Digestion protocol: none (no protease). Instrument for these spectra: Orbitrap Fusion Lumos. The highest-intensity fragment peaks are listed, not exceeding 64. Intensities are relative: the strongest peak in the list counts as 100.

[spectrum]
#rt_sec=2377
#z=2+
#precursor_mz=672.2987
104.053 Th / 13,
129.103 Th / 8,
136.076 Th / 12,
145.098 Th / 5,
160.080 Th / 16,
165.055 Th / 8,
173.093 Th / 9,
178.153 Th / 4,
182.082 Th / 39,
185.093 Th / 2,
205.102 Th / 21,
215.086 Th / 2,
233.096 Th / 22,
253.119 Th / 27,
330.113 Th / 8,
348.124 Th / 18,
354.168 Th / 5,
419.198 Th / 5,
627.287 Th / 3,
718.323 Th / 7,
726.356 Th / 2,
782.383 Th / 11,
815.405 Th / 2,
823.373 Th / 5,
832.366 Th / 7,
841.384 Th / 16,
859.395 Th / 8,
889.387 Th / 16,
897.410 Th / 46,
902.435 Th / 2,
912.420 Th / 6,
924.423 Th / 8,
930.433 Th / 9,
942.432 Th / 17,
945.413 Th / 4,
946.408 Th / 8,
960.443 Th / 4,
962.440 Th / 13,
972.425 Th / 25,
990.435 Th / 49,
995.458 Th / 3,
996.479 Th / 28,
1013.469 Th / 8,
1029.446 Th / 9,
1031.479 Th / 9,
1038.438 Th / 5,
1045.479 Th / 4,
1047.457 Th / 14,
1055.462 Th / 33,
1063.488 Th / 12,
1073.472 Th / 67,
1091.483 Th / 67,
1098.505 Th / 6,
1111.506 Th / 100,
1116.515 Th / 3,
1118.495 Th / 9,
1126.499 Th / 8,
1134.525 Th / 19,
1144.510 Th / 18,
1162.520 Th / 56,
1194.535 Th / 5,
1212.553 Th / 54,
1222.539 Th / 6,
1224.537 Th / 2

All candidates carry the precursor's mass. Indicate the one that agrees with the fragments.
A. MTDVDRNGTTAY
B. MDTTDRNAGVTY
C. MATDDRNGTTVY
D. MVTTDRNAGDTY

Result: A, MTDVDRNGTTAY.

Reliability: 99%
Fragment assignments: 104.053 -> immonium M, 136.076 -> immonium Y, 145.098 -> internal-TA-CO, 173.093 -> internal-TA, 182.082 -> y1, 205.102 -> a2, 215.086 -> b2-H2O, 233.096 -> b2, 253.119 -> y2, 330.113 -> b3-H2O, 348.124 -> b3, 354.168 -> y3, 718.323 -> b6, 782.383 -> y7, 832.366 -> b7, 889.387 -> b8, 897.410 -> y8, 962.440 -> a9, 972.425 -> b9-H2O, 990.435 -> b9, 996.479 -> y9, 1063.488 -> a10, 1073.472 -> b10-H2O, 1091.483 -> b10, 1111.506 -> y10, 1134.525 -> a11, 1144.510 -> b11-H2O, 1162.520 -> b11, 1194.535 -> y11-H2O, 1212.553 -> y11